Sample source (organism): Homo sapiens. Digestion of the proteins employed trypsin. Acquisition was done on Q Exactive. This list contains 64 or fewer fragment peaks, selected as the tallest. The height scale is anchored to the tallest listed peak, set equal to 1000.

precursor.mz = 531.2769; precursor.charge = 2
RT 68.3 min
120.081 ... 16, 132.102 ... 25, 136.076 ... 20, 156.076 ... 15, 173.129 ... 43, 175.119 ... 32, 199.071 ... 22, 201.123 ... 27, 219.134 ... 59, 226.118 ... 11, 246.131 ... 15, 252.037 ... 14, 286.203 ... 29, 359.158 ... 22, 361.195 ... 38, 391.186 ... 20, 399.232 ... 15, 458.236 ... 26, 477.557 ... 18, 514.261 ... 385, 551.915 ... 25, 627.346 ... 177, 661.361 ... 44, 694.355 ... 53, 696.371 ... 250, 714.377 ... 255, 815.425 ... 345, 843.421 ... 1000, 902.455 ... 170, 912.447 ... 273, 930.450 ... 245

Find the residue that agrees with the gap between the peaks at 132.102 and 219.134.
Measured gap 87.032 versus residue mass 87.032: a match to serine (S).

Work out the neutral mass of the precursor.
Result 1060.539 Da; calc: (m/z − 1.00728) × 2.

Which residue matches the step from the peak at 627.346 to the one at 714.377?
The gap comes to 87.031. The residue that fits is serine (S), residue mass 87.032.

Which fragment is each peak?
132.102 [y1], 201.123 [y2-H2O], 219.134 [y2], 399.232 [b3], 514.261 [b4], 627.346 [b5], 696.371 [b6-H2O], 714.377 [b6], 815.425 [a7], 843.421 [b7], 902.455 [a8], 912.447 [b8-H2O], 930.450 [b8]

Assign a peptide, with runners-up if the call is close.
RLEDLSESI (confident)

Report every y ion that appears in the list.
y1 and y2.

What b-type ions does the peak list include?
b3, b4, b5, b6, b7 and b8.